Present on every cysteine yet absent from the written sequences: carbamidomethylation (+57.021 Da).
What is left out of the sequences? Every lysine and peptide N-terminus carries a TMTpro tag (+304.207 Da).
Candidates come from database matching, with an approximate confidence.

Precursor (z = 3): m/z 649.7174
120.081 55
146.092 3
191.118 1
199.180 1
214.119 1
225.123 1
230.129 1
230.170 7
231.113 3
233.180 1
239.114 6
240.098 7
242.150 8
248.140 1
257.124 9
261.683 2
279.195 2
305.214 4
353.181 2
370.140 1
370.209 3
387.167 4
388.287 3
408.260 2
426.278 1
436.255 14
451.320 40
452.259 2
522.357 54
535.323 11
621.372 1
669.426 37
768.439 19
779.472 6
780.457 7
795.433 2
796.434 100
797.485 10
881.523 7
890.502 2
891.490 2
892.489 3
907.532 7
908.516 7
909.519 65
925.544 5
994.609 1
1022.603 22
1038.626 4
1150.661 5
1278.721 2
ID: MVNFLLQQFAK, firm
Mods: only the fixed ones
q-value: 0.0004
Protein match: Ankyrin-3 isoform X22 (ANK3, A0A9F5N0V8)
Position in protein: 745-755
Measured neutral mass: 1946.130 Da
Order taken from the database: N3-F4
Assigned peaks: 451.320 y(1), 522.357 y(2), 261.683 y(2)^2+, 669.426 y(3), 797.485 y(4), 925.544 y(5), 1038.626 y(6), 436.255 b(1), 535.323 b(2), 796.434 b(4), 909.519 b(5), 1022.603 b(6), 1150.661 b(7), 1278.721 b(8), 779.472 y(4)-H2O, 780.457 y(4)-NH3, 908.516 y(5)-NH3, 892.489 b(5)-NH3, 408.260 a(1), 621.372 a(3), 768.439 a(4), 881.523 a(5), 994.609 a(6), 214.119 VN internal, 242.150 LQ internal, 257.124 QQ internal, 370.209 LQQ internal, 120.081 imm. F, 305.214 intact tag

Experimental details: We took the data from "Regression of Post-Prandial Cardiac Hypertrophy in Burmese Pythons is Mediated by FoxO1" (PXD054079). Sample: Python bivittatus. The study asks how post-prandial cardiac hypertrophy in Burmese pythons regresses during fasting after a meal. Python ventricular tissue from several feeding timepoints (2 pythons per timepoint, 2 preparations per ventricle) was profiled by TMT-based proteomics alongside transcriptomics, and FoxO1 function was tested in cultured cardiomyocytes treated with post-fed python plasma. The sample: material: heart ventricle tissue; mixed: pooled feeding timepoints (TMT multiplex). Digest: trypsin. Acquisition was done on Q Exactive HF-X. Multiply charged fragments may be listed at their singly charged m/z, since the data were charge-deconvoluted.